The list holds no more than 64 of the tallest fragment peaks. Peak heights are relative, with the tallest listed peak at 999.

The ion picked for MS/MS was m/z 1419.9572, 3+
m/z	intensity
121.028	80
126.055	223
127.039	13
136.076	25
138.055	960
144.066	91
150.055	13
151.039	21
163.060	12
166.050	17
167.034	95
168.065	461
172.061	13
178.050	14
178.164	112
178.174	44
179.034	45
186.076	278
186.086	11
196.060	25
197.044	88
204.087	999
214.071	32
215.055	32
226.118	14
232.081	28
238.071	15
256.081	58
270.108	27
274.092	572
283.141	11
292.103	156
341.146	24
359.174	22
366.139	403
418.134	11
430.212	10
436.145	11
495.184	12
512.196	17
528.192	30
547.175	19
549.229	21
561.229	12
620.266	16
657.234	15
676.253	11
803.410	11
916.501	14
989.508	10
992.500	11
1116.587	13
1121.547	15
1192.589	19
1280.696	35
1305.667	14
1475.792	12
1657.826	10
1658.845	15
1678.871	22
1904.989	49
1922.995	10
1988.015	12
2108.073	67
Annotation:
mz,ion
136.076,Imm-Y
138.055,ox HexNAc fragment
144.066,ox HexNAc fragment
168.065,ox HexNAc-2H2O
186.076,ox HexNAc-H2O
186.086,internal NA
204.087,ox HexNAc
274.092,ox NeuAc-H2O
283.141,internal NAP
292.103,ox NeuAc
359.174,b(3)
366.139,ox HexHexNAc
430.212,b(4)
512.196,ox HexHexNAcFuc
528.192,ox Hex2HexNAc
657.234,ox HexHexNAcNeuAc
803.410,b(7)
916.501,b(8)
989.508,y(8)
1116.587,b(10)
1475.792,y(12)
1657.826,b(14)
1904.989,Y0
2108.073,Y1
Proposed peptides:
1. LMNAPLYLAEWQN[Glycan:HexNAc4Hex5Fuc1NeuAc2]ITK selected as M+2 (confidence 0.90)
PTMs: an N-glycan of composition HexNAc4Hex5Fuc1NeuAc2 on N13
Chemical formula: C178H283N27O89S
Bonds covered: 6 of 15
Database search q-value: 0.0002
Protein match: Amino acid transporter heavy chain SLC3A2 (Slc3a2, P10852)
Taxon: Mus musculus
Measured neutral mass: 4256.850 Da (M+2 peak)
Residues the ladder does not order: L1-N3, P5-Y7, A9-E10, W11-I14, T15-K16

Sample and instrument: The study develops StrucGP, an algorithm for interpreting site-specific N-glycan structures on intact glycopeptides from tandem mass spectra. Intact glycopeptides from mouse brain, Drosophila cells and a mixture of four standard glycoproteins were analysed, using different combinations of desalting and enrichment columns and exoglycosidase digestions (sialidase, fucosidase, hexosaminidase, galactosidase) to validate the structure assignments. Experimental condition: organism: Mus musculus; material: brain; treatment: untreated; extract: C18 desalting, MAX then HILIC glycopeptide enrichment. Protease used: trypsin. Spectra were recorded on Orbitrap Fusion Lumos using HCD fragmentation.